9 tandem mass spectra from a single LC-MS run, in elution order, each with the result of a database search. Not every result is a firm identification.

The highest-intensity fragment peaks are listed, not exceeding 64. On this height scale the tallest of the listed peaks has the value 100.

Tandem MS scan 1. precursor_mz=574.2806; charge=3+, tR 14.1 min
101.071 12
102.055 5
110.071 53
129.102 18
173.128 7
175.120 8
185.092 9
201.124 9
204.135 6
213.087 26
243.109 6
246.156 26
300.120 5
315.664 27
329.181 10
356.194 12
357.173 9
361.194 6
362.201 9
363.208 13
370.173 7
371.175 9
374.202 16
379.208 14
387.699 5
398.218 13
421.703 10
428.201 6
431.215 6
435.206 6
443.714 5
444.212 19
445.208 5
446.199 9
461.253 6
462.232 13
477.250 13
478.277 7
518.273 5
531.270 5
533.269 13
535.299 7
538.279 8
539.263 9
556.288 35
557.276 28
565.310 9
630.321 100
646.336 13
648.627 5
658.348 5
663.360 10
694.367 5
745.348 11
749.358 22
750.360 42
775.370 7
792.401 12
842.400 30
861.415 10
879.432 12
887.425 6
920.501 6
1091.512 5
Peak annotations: 101.07 a(1), 102.06 imm E, 110.07 imm H, 175.12 y(1), 185.09 int SP, 213.09 int PD, 246.16 y(2), 300.12 int SPD, 315.66 y(6)^2, 361.19 b(3)-H2O, 379.21 b(3), 387.70 b(7)-H2O^2, 421.70 y(8)^2, 431.22 b(8)-H2O^2, 445.21 y(4)-NH3, 461.25 b(4)-NH3, 462.23 y(4), 478.28 b(4), 518.27 b(5)-NH3, 533.27 y(5), 535.30 b(5), 630.32 y(6), 646.34 b(6)-NH3, 663.36 b(6), 745.35 y(7), 775.37 b(7)-NH3, 792.40 b(7), 842.40 y(8), 861.42 b(8)-H2O, 879.43 b(8), 1091.51 b(10)
Peptide call: QIHVGQESPDPATDAR [99%]

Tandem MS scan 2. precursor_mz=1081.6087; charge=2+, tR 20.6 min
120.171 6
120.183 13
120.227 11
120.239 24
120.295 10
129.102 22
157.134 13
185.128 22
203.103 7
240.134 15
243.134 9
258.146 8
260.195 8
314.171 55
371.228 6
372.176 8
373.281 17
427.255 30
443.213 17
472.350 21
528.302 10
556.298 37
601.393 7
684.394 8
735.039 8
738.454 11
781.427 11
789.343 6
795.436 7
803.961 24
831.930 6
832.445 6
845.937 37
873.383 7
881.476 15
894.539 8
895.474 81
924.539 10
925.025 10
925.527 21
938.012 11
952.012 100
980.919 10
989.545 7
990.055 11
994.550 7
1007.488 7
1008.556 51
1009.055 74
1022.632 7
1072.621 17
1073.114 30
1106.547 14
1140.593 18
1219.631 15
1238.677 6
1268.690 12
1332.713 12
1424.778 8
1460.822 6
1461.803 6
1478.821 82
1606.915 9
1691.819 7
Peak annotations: 129.10 y(1)-H2O, 157.13 a(2), 185.13 b(2), 240.13 int EK-H2O, 243.13 int IE, 258.15 int EK, 260.20 y(2), 314.17 b(3), 371.23 int LEK, 372.18 int ELE, 373.28 y(3), 427.26 b(4), 472.35 y(4), 528.30 a(5), 556.30 b(5), 601.39 y(5), 684.39 b(6), 738.45 y(6), 803.96 y(14)^2, 845.94 b(15)^2, 894.54 b(8), 895.47 b(16)^2, 925.03 y(16)^2, 925.53 y(16)^2+i, 952.01 b(17)^2, 989.55 y(17)^2, 990.06 y(17)^2+i, 1008.56 b(18)^2, 1009.06 b(18)^2+i, 1022.63 b(9), 1140.59 y(10), 1268.69 y(11), 1424.78 b(13), 1460.82 y(13)-H2O, 1461.80 y(13)-NH3, 1478.82 y(13), 1606.92 y(14)
Peptide call: AIELEKPIKSEGEHEVIIK [99%]

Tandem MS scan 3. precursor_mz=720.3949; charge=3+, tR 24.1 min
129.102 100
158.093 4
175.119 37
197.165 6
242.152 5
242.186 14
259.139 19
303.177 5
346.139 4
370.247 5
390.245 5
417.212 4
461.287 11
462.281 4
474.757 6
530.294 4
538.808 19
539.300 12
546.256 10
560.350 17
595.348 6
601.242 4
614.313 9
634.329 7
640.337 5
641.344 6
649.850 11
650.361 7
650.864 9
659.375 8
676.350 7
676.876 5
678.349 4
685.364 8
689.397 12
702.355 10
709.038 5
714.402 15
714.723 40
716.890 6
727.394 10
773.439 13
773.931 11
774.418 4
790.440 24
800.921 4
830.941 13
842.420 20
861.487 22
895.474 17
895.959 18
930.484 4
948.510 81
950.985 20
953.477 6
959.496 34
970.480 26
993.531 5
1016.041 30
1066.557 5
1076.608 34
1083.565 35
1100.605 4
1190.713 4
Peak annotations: 158.09 y(1)-NH3, 175.12 y(1), 242.15 int LQ, 242.19 b(2), 370.25 b(3), 390.25 y(3), 461.29 y(4), 474.76 y(9)^2, 530.29 y(10)-NH3^2, 538.81 y(10)^2, 560.35 y(5), 595.35 y(11)^2, 614.31 b(5), 641.34 b(11)-NH3^2, 649.85 b(11)^2, 650.36 y(12)-H2O^2, 650.86 y(12)-NH3^2, 659.38 y(12)^2, 685.36 b(12)^2, 689.40 y(6), 714.40 precursor-H2O^3, 714.72 precursor-NH3^3, 716.89 y(13)^2, 727.39 b(6), 773.44 y(14)^2, 790.44 y(7), 830.94 y(15)^2, 842.42 b(7), 861.49 y(8), 895.47 y(16)^2, 930.48 y(9)-H2O, 948.51 y(9), 950.99 y(17)-NH3^2, 959.50 y(17)^2, 970.48 b(8), 1016.04 y(18)^2, 1066.56 b(9)-NH3, 1076.61 y(10), 1083.57 b(9)
Peptide call: KLQEDIDQIKSATEVASKR [99%]

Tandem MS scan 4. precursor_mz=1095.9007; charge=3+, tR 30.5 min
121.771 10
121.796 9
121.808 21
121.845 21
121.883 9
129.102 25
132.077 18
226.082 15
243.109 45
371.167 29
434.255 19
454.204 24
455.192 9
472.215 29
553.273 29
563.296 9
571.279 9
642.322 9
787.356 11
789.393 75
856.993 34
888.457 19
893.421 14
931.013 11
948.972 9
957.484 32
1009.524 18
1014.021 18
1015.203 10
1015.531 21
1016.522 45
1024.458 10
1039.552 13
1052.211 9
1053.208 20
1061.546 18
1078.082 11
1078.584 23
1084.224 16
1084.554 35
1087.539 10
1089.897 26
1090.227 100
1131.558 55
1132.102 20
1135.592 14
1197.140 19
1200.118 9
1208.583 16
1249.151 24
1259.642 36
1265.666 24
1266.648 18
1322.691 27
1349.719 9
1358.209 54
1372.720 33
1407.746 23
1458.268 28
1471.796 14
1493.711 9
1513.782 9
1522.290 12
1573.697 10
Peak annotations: 129.10 y(1)-H2O, 226.08 b(2)-NH3, 243.11 b(2), 371.17 b(3), 434.26 y(3), 454.20 b(4)-H2O, 455.19 b(4)-NH3, 472.22 b(4), 553.27 b(5)-H2O, 563.30 y(4), 571.28 b(5), 642.32 b(6), 787.36 b(14)^2, 789.39 y(6), 856.99 y(14)^2, 888.46 y(7), 893.42 b(8), 948.97 b(17)-NH3^2, 957.48 b(17)^2, 1014.02 b(18)^2, 1016.52 y(8), 1024.46 b(9), 1039.55 y(17)^2, 1078.08 b(19)^2, 1078.58 b(19)^2+i, 1089.90 precursor-H2O^3, 1090.23 precursor-NH3^3, 1131.56 y(9), 1135.59 b(20)^2, 1197.14 y(20)^2, 1208.58 b(11), 1249.15 b(22)^2, 1259.64 y(10), 1265.67 y(21)^2, 1322.69 y(22)^2, 1358.21 y(23)^2, 1372.72 y(11), 1407.75 y(24)^2, 1458.27 y(25)^2, 1471.80 y(12), 1513.78 y(26)-NH3^2, 1522.29 y(26)^2, 1573.70 b(14)
Peptide call: NQQTVANHMAIYSDLKVLKDQVPEEMRK [99%]

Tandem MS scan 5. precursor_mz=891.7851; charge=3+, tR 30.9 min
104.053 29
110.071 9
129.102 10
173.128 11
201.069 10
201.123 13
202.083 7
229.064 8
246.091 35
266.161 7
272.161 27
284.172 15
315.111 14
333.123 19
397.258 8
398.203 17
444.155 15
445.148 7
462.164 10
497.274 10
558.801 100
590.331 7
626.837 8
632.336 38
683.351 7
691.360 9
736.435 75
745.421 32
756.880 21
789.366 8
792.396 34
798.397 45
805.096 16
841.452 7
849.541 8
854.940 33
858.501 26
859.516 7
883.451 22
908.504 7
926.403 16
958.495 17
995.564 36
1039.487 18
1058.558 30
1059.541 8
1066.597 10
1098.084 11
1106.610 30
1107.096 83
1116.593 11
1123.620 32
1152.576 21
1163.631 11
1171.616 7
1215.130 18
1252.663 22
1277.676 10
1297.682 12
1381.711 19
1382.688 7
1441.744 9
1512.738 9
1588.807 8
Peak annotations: 104.05 imm M, 110.07 imm H, 129.10 y(1)-H2O, 229.06 b(2)-NH3, 246.09 b(2), 266.16 y(2)-H2O, 284.17 y(2), 315.11 b(3)-H2O, 333.12 b(3), 397.26 y(3), 398.20 int PSNV, 444.16 b(4)-H2O, 462.16 b(4), 497.27 int PSNVV, 590.33 int PLELH, 736.44 y(6), 1098.08 y(19)-NH3^2, 1106.61 y(9), 1163.63 y(10), 1277.68 y(11)
Peptide call: MNSEPSNVVKFYNGEQIPLELHK [90%]

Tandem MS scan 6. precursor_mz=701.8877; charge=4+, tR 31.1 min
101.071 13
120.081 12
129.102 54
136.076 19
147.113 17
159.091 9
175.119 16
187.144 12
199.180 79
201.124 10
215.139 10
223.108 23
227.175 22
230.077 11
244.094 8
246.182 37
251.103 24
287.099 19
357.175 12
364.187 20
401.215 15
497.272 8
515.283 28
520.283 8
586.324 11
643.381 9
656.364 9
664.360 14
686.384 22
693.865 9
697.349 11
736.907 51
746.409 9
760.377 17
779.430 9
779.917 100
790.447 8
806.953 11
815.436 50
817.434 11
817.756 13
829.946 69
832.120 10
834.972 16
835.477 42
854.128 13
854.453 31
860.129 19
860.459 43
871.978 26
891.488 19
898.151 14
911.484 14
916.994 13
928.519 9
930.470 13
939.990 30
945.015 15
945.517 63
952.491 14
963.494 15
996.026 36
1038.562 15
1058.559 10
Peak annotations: 101.07 imm Q, 120.08 imm F, 129.10 y(1)-H2O, 147.11 y(1), 199.18 a(2), 227.18 b(2), 246.18 y(2), 287.10 int DGN, 357.18 int IQD, 497.27 y(5)-H2O, 515.28 y(5), 643.38 y(6), 790.45 y(7), 815.44 b(22)^3, 817.43 y(22)^3, 860.13 y(23)^3, 860.46 y(23)^3+i, 891.49 y(8), 1038.56 y(9)
Peptide call: IIQDLQAKIDGNKESLFTFKPGDVK [90%]

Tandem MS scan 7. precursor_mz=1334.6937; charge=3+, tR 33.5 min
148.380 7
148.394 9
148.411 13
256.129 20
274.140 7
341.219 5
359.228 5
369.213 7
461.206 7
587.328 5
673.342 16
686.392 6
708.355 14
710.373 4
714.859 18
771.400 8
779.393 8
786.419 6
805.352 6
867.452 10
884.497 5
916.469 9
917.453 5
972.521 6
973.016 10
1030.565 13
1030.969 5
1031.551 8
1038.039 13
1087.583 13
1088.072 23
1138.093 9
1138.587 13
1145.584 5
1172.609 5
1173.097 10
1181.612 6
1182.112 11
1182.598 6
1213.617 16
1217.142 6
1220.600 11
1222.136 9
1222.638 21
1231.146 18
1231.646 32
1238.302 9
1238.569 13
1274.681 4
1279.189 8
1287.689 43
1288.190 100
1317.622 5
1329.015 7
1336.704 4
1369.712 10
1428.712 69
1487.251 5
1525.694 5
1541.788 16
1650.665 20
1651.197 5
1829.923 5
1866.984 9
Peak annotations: 256.13 int SSV-H2O, 274.14 int SSV, 587.33 y(6), 686.39 y(7), 714.86 y(15)^2, 771.40 y(16)^2, 867.45 b(17)^2, 884.50 b(8), 972.52 b(19)^2, 973.02 b(19)^2+i, 1030.57 y(11), 1038.04 b(20)^2, 1138.09 b(22)^2, 1138.59 b(22)^2+i, 1145.58 y(12), 1172.61 b(23)-H2O^2, 1173.10 b(23)-NH3^2, 1181.61 b(23)^2, 1182.11 b(23)^2+i, 1222.14 b(24)-H2O^2, 1222.64 b(24)-NH3^2, 1231.15 b(24)^2, 1231.65 b(24)^2+i, 1287.69 b(25)^2, 1288.19 b(25)^2+i, 1329.02 precursor-NH3^3, 1428.71 y(15), 1541.79 y(16)
Peptide call: KGDNNKKVGIGSSVGEYPLMVTSVLPGEDGSTVVAGNAVR [90%]

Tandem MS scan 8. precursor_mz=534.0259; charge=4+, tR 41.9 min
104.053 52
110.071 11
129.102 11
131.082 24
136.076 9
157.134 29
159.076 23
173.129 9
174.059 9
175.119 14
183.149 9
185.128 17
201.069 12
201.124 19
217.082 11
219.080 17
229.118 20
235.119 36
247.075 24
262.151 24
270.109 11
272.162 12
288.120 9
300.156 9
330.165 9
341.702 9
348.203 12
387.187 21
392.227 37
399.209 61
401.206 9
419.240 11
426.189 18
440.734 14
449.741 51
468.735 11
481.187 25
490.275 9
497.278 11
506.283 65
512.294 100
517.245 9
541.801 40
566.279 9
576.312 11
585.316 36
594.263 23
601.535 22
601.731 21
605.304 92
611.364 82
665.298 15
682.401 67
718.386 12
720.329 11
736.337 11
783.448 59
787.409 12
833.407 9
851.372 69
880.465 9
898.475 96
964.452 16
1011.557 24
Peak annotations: 129.10 y(1)-H2O, 131.08 a(2), 136.08 imm Y, 159.08 b(2), 270.11 b(3)-H2O, 288.12 b(3), 387.19 y(4)-NH3, 401.21 b(4), 576.31 y(11)-H2O^2, 585.32 y(11)^2, 851.37 b(8), 964.45 b(9)
Peptide call: ASEITYGELPEAQRALAEGK [90%]

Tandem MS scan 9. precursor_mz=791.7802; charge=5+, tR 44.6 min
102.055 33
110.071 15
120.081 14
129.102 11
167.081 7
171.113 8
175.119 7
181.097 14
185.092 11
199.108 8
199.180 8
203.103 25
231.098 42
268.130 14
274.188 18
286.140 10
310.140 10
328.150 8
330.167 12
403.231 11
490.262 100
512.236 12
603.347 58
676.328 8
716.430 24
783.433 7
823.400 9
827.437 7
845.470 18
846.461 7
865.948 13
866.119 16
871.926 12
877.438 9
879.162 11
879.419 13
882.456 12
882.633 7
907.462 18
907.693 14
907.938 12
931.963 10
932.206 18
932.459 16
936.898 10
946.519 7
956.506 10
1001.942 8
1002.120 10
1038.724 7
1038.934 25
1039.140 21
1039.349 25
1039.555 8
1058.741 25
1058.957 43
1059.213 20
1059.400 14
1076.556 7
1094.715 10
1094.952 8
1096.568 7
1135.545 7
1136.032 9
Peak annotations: 102.06 imm E, 110.07 imm H, 120.08 imm F, 175.12 y(1), 181.10 y(3)^2, 203.10 a(2), 231.10 b(2), 330.17 b(3), 676.33 y(6), 823.40 y(7), 871.93 y(15)^2, 931.96 y(16)-NH3^2, 932.46 y(16)-NH3^2+i, 1135.55 y(20)^2
Peptide call: TEVIDGVEHFVVSCGITSDSHPFFTGKNQFVDTEGR [60%]

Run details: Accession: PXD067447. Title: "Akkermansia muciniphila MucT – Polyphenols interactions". The sample is from Akkermansia muciniphila ATCC BAA-835. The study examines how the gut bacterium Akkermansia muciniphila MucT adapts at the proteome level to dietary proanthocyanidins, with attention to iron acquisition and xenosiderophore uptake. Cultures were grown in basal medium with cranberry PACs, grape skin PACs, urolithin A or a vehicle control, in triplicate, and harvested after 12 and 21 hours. Sample details: strain: MucT (ATCC BAA-835); material: cells; medium: basal medium; treatment: vehicle control; time: 12 h. The sample was digested using trypsin. Instrument: Orbitrap Exploris 480 (fragmentation by HCD).